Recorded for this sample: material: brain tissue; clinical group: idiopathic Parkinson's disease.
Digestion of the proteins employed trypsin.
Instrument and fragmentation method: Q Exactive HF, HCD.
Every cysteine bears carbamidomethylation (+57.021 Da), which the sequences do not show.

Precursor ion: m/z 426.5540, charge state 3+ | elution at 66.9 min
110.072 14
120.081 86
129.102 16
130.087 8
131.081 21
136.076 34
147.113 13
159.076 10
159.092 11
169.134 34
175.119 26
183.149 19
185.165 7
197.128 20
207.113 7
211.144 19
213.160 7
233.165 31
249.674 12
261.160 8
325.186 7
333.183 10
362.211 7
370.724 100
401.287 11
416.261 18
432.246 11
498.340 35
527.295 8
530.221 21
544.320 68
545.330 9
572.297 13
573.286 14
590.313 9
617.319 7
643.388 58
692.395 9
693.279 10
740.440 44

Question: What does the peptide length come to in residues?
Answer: It has 10 residues.

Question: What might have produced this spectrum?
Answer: EREDYSPLIR (confidence 99%)

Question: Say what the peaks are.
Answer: y1 175.119 | y3 401.287 | y4 498.340 | y4(2+) 249.674 | b4 530.221 | b5 693.279 | immonium Y 136.076

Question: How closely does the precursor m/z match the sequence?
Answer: Referenced to the computed m/z of 426.5543, the error is -0.8 ppm.

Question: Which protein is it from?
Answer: Ubiquitin-protein ligase E3A (UBE3A, Q05086), residues 142 to 151.

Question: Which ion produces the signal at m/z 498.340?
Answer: m/z: 498.340 | Ion: y4 | Description: the last 4 residues (PLIR), charge 1+